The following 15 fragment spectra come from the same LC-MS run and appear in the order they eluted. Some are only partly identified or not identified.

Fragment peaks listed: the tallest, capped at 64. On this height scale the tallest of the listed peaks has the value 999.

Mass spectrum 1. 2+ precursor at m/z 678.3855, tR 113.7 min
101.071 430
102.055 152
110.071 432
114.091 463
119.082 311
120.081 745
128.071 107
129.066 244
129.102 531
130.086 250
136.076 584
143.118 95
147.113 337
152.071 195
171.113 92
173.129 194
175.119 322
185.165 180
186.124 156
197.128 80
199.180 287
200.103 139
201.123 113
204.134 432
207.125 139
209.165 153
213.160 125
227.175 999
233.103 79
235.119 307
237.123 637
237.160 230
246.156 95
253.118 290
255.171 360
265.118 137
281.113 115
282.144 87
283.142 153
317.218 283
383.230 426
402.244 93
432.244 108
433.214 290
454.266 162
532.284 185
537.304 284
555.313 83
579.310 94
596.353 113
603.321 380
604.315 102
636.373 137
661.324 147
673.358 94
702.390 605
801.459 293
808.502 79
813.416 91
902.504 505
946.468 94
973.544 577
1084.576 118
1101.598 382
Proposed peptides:
- [Acetyl]-VLQATVVAVGSGGR: strong, 85%
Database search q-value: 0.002
Precursor neutral mass: 1354.756 Da
Fragment assignments:
y1+	175.119
y5+	433.214
y6+	532.284
y7+	603.321
y8+	702.390
y9+	801.459
y10+	902.504
y11+	973.544
y12+	1101.598
b2+	255.171
b3+	383.230
b4+	454.266
b5+	555.313
y12-NH3+	1084.576
b2-H2O+	237.160
b5-H2O+	537.304
b6-H2O+	636.373
a1+	114.091
a2+	227.175
internal VA-CO	143.118
internal VA	171.113
internal TV-CO	173.129
internal QA	200.103
internal TV	201.123
immonium Q	101.071

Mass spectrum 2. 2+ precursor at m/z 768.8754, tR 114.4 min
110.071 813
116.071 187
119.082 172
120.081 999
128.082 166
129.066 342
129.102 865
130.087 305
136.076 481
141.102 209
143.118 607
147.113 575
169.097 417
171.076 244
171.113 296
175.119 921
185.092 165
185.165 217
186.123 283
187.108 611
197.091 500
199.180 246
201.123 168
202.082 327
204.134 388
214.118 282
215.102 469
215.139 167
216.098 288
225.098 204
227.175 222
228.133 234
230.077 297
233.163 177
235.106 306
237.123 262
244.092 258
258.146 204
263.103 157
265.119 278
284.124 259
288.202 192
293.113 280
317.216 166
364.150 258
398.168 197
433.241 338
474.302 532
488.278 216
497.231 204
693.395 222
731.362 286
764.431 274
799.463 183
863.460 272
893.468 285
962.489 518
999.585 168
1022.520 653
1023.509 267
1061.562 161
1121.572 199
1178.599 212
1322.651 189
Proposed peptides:
- NDQDSLM[Oxidation]EISVLR selected as M+1: moderate, 80%
Precursor neutral mass: 1535.736 Da (M+1 peak)
Fragment assignments:
y1+	175.119
y2+	288.202
y4+	474.302
y7+	863.460
y10+	1178.599
b2+	230.077
y7-CH4SO+	799.463
y9-CH4SO+	999.585
a2+	202.082

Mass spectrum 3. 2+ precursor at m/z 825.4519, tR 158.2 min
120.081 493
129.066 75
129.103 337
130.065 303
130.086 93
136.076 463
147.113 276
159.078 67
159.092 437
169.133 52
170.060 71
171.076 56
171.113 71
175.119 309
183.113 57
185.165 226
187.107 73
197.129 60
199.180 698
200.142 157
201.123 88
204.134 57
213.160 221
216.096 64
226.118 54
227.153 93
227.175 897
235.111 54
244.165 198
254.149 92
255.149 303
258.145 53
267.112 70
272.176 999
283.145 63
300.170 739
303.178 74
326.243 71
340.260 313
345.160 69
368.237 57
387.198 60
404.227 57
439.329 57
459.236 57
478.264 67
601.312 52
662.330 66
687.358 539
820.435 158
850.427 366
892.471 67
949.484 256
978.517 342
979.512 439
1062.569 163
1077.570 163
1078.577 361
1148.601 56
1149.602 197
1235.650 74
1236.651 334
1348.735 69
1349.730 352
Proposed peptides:
- WLLSAVSATGTTEALK selected as M+2: strong, 90%
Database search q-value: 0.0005
Precursor neutral mass: 1648.889 Da (M+2 peak)
Fragment assignments:
y1+	147.113
y8+	820.435
y10+	978.517
y11+	1077.570
y12+	1148.601
y13+	1235.650
y14+	1348.735
b2+	300.170
y1-H2O+	129.103
y1-NH3+	130.086
a2+	272.176
internal SAV	258.145
immonium W	159.092
y10+ iso1	979.512
y11+ iso1	1078.577
y12+ iso1	1149.602
y13+ iso1	1236.651
y14+ iso1	1349.730

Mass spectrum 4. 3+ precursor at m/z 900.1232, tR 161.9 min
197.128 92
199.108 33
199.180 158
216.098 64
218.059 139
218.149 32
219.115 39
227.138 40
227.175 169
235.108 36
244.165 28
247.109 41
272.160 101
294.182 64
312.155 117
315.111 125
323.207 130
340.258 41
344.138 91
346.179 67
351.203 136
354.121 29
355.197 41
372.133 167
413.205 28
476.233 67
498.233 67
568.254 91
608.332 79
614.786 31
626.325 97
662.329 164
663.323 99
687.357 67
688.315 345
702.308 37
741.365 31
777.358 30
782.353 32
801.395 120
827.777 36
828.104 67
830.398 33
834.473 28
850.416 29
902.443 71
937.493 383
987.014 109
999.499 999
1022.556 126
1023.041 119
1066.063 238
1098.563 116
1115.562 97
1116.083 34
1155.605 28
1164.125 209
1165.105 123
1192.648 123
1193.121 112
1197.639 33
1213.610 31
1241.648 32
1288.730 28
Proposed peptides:
- VATPVDWKPGDSVM[Oxidation]VVPTLPDEEAK selected as M+2: moderate, 70%
- VATPVDWKP[Oxidation]GDSVMVVPTLPDEEAK selected as M+2: very weak, 15%
- VATPVDW[Oxidation]KPGDSVMVVPTLPDEEAK selected as M+2: very weak, 5%
Precursor neutral mass: 2697.348 Da (M+2 peak)
Fragment assignments (top candidate):
y2+	218.149
y4+	476.233
y6+	688.315
y7+	801.395
y8+	902.443
y9+	999.499
y10+	1098.563
y11+	1197.639
b3+	272.160
b4-H2O+	351.203
a3+	244.165
internal PVD	312.155
internal VM[Oxidation]V	346.179
internal TPVD	413.205
internal PVDW	498.233
internal PVDWK	626.325

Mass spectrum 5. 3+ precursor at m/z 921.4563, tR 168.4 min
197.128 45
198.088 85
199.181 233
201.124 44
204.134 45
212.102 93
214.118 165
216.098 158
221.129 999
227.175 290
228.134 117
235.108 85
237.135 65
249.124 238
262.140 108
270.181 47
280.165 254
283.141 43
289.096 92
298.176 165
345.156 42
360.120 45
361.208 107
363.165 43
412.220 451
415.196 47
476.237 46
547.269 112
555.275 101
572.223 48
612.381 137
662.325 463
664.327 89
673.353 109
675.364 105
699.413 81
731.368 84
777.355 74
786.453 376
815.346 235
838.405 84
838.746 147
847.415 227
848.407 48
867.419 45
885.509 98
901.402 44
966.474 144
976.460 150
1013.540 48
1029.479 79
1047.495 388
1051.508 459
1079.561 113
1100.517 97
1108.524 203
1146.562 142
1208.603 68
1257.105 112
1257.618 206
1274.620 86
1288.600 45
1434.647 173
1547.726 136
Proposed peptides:
- TFPSINPATGEVIC[Carbamidomethyl]QVAEGDKADVDK selected as M+1: very strong, 99%
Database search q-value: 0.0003
Precursor neutral mass: 2761.347 Da (M+1 peak)
Fragment assignments:
y2+	262.140
y3+	361.208
y4+	476.237
y5+	547.269
y6+	675.364
y8+	847.415
y9+	976.460
y10+	1047.495
y11+	1146.562
y12+	1274.620
y13+	1434.647
y14+	1547.726
y20++	1051.508
y21++	1108.524
y23++	1208.603
y24++	1257.105
y24+++	838.405
b2+	249.124
y10-H2O+	1029.479
b4-H2O+	415.196
a2+	221.129
internal SI	201.124
internal NP	212.102
internal IN	228.134
internal PSI-H2O	280.165
internal NPA	283.141
internal C[Carbamidomethyl]Q	289.096
internal PSI	298.176
internal PSIN	412.220
internal PATGEV	555.275
y24+++ iso1	838.746

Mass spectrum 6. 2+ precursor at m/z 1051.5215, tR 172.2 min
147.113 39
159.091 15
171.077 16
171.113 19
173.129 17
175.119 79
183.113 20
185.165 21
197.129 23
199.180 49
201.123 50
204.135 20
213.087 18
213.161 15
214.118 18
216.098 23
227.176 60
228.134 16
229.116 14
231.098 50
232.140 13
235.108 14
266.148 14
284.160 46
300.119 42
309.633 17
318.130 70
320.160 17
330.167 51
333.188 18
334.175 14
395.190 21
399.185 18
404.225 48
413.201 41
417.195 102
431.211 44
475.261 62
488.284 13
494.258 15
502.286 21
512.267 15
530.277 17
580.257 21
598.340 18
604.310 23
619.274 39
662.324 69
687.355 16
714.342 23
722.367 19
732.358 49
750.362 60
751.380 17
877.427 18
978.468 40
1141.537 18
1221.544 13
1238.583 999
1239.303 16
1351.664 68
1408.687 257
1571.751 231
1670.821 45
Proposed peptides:
- ISTEVYGLPYTC[Carbamidomethyl]LEAATGR selected as M+1: very strong, 99%
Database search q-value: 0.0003
Precursor neutral mass: 2101.028 Da (M+1 peak)
Fragment assignments:
y1+	175.119
y2+	232.140
y3+	333.188
y4+	404.225
y5+	475.261
y6+	604.310
y8+	877.427
y9+	978.468
y10+	1141.537
y11+	1238.583
y12+	1351.664
y13+	1408.687
y14+	1571.751
y15+	1670.821
b2+	201.123
b4+	431.211
b5+	530.277
b7+	750.362
y11-NH3+	1221.544
b2-H2O+	183.113
b3-H2O+	284.160
b4-H2O+	413.201
b5-H2O+	512.267
b7-H2O+	732.358
a2+	173.129
a5+	502.286
a7+	722.367
internal GL	171.113
internal TE-H2O	213.087
internal EV	229.116
internal TE	231.098
internal STE-H2O	300.119
internal STE	318.130
internal VYG	320.160
internal TEV	330.167
internal YGL	334.175
internal STEV	417.195

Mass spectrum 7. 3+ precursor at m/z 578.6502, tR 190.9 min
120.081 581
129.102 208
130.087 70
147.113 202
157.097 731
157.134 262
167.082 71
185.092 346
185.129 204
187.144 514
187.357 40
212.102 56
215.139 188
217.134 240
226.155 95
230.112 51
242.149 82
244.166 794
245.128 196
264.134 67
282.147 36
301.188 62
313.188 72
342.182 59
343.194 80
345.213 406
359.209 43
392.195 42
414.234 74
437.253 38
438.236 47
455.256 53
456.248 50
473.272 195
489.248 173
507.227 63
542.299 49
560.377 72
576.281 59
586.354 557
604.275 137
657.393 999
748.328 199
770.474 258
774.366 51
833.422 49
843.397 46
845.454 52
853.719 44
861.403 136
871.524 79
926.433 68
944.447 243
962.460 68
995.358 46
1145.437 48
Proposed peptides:
- SPPFFDGLTLALQTPK selected as M+2: very strong, 99%
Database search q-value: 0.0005
Precursor neutral mass: 1732.929 Da (M+2 peak)
Fragment assignments:
y1+	147.113
y2+	244.166
y3+	345.213
y4+	473.272
y5+	586.354
y6+	657.393
y7+	770.474
y8+	871.524
b2+	185.092
b3+	282.147
b5+	576.281
b7+	748.328
b9+	962.460
y1-H2O+	129.102
y1-NH3+	130.087
y2-H2O+	226.155
y4-H2O+	455.256
y4-NH3+	456.248
b2-H2O+	167.082
b3-H2O+	264.134
b8-H2O+	843.397
b9-H2O+	944.447
a2+	157.097
internal LA-CO	157.134
internal LA	185.129
internal LT-CO	187.144
internal QT-H2O	212.102
internal LT	215.139
internal PF-CO	217.134
internal QT	230.112
internal LQ	242.149
internal PF	245.128
internal ALQ	313.188
internal PPF	342.182
internal LQT	343.194
internal PFF	392.195
internal ALQT	414.234
internal PPFF	489.248
internal PFFD	507.227
internal PPFFD	604.275
immonium F	120.081

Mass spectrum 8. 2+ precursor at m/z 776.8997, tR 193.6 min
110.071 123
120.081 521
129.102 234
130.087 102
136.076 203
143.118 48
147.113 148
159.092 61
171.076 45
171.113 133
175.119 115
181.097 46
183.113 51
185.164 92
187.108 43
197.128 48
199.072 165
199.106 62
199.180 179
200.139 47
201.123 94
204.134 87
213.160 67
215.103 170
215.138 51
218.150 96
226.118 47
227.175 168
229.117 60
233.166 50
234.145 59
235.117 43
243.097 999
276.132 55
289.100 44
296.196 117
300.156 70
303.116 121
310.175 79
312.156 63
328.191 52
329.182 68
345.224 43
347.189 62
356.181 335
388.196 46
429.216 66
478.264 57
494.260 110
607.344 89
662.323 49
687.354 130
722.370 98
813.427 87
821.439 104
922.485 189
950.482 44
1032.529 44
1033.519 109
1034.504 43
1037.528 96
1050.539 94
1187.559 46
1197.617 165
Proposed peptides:
- [Delta:H(2)C(2)]-TDIFQTVDLFEAK: strong, 85%
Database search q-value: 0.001
Precursor neutral mass: 1551.785 Da
Fragment assignments:
y1+	147.113
y2+	218.150
y3+	347.189
y4+	494.260
y5+	607.344
y6+	722.370
y7+	821.439
y8+	922.485
y9+	1050.539
y10+	1197.617
b2+	243.097
b3+	356.181
y1-H2O+	129.102
y1-NH3+	130.087
y2-H2O+	200.139
y2-NH3+	201.123
y3-H2O+	329.182
y9-H2O+	1032.529
y9-NH3+	1033.519
a2+	215.103
internal DI	229.117
internal FQ	276.132
immonium F	120.081

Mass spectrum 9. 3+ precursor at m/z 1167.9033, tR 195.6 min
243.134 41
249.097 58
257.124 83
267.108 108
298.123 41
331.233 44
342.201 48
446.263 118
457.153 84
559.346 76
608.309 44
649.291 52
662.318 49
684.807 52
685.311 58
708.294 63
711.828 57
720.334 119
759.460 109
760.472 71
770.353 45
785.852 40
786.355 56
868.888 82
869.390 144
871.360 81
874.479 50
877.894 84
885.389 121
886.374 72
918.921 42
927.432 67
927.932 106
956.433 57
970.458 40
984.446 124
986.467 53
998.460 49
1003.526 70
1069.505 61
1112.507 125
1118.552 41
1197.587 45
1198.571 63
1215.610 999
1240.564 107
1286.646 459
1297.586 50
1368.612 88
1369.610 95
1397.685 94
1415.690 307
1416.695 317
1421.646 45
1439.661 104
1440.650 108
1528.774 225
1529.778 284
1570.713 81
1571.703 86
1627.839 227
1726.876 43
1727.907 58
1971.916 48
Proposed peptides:
- EHPDTGAYLQQGAAMTTVVLEAPDEDSLLDLAK selected as M+3: very strong, 99%
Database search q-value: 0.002
Precursor neutral mass: 3500.688 Da (M+3 peak)
Fragment assignments:
y3+	331.233
y4+	446.263
y5+	559.346
y7+	759.460
y8+	874.479
y9+	1003.526
y10+	1118.552
y11+	1215.610
y11++	608.309
y12+	1286.646
y13+	1415.690
y14+	1528.774
y15+	1627.839
b2+	267.108
b7+	708.294
b8+	871.360
b9+	984.446
b10+	1112.507
b11+	1240.564
b12+	1297.586
b12++	649.291
b13+	1368.612
b13++	684.807
b14+	1439.661
b14++	720.334
b15+	1570.713
b15++	785.852
y11-H2O+	1197.587
y11-NH3+	1198.571
y13-H2O+	1397.685
b2-H2O+	249.097
b14-H2O+	1421.646
b14-NH3++	711.828
b17-H2O++	877.894
b18-H2O++	927.432
b18-NH3++	927.932
internal LE	243.134
internal QQ	257.124
internal VLE	342.201
internal PDED	457.153
b13++ iso1	685.311
b15++ iso1	786.355
b13+ iso1	1369.610
y13+ iso1	1416.695
y14+ iso1	1529.778
b15+ iso1	1571.703

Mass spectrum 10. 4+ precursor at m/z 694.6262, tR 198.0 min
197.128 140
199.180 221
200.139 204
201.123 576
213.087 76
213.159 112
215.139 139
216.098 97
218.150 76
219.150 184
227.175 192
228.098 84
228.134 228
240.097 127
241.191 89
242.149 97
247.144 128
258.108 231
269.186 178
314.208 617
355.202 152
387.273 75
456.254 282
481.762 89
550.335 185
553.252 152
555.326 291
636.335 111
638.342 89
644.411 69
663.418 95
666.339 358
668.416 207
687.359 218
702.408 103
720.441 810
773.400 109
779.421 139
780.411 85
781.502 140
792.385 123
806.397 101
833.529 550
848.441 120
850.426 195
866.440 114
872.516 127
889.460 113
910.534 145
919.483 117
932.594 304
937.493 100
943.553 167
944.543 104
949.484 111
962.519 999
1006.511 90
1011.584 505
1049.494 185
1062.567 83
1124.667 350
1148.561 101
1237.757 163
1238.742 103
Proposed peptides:
- LNMHGILSASAGQEQLLTELLVTHAK selected as M+1: strong, 90%
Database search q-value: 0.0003
Precursor neutral mass: 2774.476 Da (M+1 peak)
Fragment assignments:
y2+	218.150
y3+	355.202
y4+	456.254
y5+	555.326
y6+	668.416
y7+	781.502
y8+	910.534
y9+	1011.584
y10+	1124.667
y11+	1237.757
b2+	228.134
b5+	553.252
b6+	666.339
b7+	779.421
b8+	866.440
b9+	937.493
y2-NH3+	201.123
b8-H2O+	848.441
b9-H2O+	919.483
b10-H2O+	1006.511
a2+	200.139
a6+	638.342
internal SAG	216.098
internal ILS	314.208

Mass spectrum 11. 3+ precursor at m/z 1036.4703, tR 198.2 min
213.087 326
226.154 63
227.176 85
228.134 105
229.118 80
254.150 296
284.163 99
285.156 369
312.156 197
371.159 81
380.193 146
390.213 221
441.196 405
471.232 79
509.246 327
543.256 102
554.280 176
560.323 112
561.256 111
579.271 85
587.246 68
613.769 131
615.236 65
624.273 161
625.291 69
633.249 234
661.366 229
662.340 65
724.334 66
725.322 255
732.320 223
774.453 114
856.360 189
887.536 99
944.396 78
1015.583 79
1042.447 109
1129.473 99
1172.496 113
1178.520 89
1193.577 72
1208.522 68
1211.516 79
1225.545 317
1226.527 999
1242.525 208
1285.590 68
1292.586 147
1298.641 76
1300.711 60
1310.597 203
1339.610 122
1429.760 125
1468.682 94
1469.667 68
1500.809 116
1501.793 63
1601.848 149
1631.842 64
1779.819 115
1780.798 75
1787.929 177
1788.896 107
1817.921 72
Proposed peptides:
- AGSYSLPASDFDVPDVELPSWM[Oxidation]TN[Deamidated]GNYR selected as M+2: moderate, 70%
Precursor neutral mass: 3106.389 Da (M+2 peak)
Fragment assignments:
y4+	509.246
y5+	624.273
y6+	725.322
y10+	1242.525
b6+	579.271
b12+	1211.516
b13+	1310.597
y10-CH4SO+	1178.520
b6-H2O+	561.256
b13-H2O+	1292.586

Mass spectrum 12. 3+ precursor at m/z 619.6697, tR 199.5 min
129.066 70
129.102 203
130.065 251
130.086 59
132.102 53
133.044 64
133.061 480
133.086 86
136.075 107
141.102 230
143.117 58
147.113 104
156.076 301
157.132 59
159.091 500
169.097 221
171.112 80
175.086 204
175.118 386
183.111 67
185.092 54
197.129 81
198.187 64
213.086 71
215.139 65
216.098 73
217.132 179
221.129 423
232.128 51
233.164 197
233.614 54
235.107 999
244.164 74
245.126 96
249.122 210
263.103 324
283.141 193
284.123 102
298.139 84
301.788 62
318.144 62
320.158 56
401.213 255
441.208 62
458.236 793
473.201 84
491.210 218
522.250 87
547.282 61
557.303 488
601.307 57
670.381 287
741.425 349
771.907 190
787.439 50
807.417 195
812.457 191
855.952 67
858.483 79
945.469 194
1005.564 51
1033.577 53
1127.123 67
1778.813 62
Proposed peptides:
- TFANITPAEVAALVGPER selected as M+1: very strong, 99%
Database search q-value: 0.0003
Precursor neutral mass: 1855.987 Da (M+1 peak)
Fragment assignments:
y1+	175.118
y3+	401.213
y4+	458.236
y5+	557.303
y6+	670.381
y7+	741.425
y8+	812.457
b2+	249.122
b3+	320.158
b5+	547.282
b9+	945.469
y4-NH3+	441.208
a2+	221.129
internal GPE	284.123
internal PAE	298.139

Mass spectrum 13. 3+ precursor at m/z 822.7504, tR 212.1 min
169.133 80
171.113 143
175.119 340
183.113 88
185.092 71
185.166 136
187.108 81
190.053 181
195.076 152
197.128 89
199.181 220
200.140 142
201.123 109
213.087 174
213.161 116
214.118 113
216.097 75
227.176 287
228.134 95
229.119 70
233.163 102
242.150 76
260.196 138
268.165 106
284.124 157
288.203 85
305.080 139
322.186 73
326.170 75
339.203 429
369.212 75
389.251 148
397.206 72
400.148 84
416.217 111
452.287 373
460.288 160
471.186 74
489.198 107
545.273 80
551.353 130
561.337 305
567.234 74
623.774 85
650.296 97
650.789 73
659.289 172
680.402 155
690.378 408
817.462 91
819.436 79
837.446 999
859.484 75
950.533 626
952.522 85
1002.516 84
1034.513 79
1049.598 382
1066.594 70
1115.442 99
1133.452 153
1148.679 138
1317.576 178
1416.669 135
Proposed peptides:
- ENEDDKTVSDLAVVLFETATLR selected as M+1: very strong, 99%
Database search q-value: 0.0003
Precursor neutral mass: 2465.229 Da (M+1 peak)
Fragment assignments:
y1+	175.119
y2+	288.203
y3+	389.251
y4+	460.288
y5+	561.337
y6+	690.378
y7+	837.446
y8+	950.533
y9+	1049.598
y10+	1148.679
y15++	817.462
b10+	1133.452
b10++	567.234
b11++	623.774
b12+	1317.576
b12++	659.289
y7-H2O+	819.436
b10-H2O+	1115.442
b12-H2O++	650.296
a2+	216.097
internal AV	171.113
internal TV-H2O	183.113
internal VL-CO	185.166
internal VS	187.108
internal TV	201.123
internal VL	213.161
internal DL	229.119

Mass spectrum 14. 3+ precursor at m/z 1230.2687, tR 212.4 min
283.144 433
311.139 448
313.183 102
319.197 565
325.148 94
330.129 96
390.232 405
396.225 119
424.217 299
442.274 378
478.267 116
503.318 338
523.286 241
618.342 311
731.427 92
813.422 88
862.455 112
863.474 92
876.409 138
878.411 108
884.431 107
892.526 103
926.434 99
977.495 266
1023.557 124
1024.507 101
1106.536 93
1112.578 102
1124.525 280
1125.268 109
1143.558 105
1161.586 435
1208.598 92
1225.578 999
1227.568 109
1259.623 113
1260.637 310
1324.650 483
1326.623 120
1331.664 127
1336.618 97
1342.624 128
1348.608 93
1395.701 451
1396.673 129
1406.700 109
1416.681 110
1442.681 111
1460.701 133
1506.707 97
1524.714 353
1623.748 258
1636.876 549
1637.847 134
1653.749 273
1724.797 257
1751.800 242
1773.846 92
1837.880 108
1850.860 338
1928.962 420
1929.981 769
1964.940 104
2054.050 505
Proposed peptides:
- YFVSSGSVSVHADSTVQVLAEEAVTM[Oxidation]DMLDLATAK selected as M+1: very strong, 98%
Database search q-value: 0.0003
Precursor neutral mass: 3687.784 Da (M+1 peak)
Fragment assignments:
y3+	319.197
y4+	390.232
y5+	503.318
y6+	618.342
y7+	731.427
y8+	862.455
y9+	977.495
y10+	1124.525
y11+	1225.578
y12+	1324.650
y13+	1395.701
y15+	1653.749
y16+	1724.797
y17+	1837.880
b2+	311.139
b13+	1336.618
b15+	1524.714
b16+	1623.748
b17+	1751.800
b17++	876.409
b18+	1850.860
y10-H2O+	1106.536
y19-NH3++	1024.507
y24-H2O++	1260.637
b15-H2O+	1506.707
a2+	283.144
precursor-CH4SO+++	1208.598
internal AEE	330.129

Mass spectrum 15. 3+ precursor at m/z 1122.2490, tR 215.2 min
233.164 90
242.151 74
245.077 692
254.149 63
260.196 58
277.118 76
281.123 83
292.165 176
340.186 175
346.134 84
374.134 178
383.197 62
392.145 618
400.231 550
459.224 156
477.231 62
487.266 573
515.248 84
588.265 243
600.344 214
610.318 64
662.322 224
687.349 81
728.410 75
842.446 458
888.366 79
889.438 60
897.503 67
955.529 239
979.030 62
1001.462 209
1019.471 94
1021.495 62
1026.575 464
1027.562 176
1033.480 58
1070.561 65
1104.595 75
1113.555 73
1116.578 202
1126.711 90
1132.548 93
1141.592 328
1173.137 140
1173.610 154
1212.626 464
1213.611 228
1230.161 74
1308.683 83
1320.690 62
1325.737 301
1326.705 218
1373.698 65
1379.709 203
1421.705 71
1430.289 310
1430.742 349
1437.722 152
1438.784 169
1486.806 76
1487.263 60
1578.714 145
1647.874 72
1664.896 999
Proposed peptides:
- EDFLTGDQLLFEYKPEIIADALNQLSPQR selected as M+1: very strong, 99%
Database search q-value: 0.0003
Precursor neutral mass: 3363.725 Da (M+1 peak)
Fragment assignments:
y3+	400.231
y4+	487.266
y5+	600.344
y6+	728.410
y7+	842.446
y8+	955.529
y9+	1026.575
y10+	1141.592
y11+	1212.626
y12+	1325.737
y13+	1438.784
y15+	1664.896
y19++	1116.578
y20++	1173.137
y24++	1379.709
y26++	1486.806
b2+	245.077
b3+	392.145
b9+	1019.471
b10+	1132.548
y3-NH3+	383.197
y5-NH3++	292.165
y12-NH3+	1308.683
y15-NH3+	1647.874
b3-H2O+	374.134
b5-H2O+	588.265
b8-H2O+	888.366
b9-H2O+	1001.462
b24-H2O++	1373.698
b25-NH3++	1430.742
internal QL	242.151
internal FE	277.118
internal PEI	340.186
internal DFLT	477.231

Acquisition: The sample was sourced from Taeniopygia guttata. The study characterises the germline-restricted chromosome (GRC) of the zebra finch and tests whether GRC-linked gene paralogs are translated. Testes from seven males and ovaries from two females were analysed by gel-fractionated shotgun proteomics, searching for peptides specific to GRC-linked versus autosomal paralogs. The digesting enzyme was trypsin. Run on Q Exactive, fragmented with HCD.